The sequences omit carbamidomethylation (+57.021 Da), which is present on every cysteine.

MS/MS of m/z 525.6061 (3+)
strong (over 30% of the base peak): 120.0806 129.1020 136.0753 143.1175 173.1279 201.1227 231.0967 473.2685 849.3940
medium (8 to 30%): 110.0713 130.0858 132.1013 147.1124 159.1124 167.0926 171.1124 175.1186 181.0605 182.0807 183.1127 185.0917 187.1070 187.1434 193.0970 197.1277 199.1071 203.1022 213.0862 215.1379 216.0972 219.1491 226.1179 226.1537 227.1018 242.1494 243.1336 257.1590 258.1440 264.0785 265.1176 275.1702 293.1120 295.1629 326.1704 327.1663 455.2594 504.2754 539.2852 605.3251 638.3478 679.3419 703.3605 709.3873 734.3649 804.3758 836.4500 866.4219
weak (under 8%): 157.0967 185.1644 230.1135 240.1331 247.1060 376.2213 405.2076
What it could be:
#1 KPSPEVAYTEPTQK, probability 99%
Calculated monoisotopic mass: 1573.7988 Da; Bond coverage: 10 of 13; Measured neutral mass: 1573.796 Da
Marked peaks: y1-H2O (129.1020); y1-NH3 (130.0858); imm. Y (136.0753); y1 (147.1124); b3++ (157.0967); b2 (226.1537); y2-H2O (257.1590); y2-NH3 (258.1440); y2 (275.1702); int PEV (326.1704); int PTQ (327.1663); y3 (376.2213); y4-H2O (455.2594); y4 (473.2685); b5 (539.2852); b6 (638.3478); y6 (703.3605); b7 (709.3873); y7-NH3 (849.3940); y7 (866.4219)

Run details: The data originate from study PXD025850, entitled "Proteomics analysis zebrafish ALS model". The analysed material came from Danio rerio. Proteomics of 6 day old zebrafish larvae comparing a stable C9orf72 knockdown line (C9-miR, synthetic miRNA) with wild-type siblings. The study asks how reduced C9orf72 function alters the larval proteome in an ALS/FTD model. Sample conditions: material: whole larvae; time: 6 days post fertilization. Digestion protease: trypsin. The data come from Q Exactive.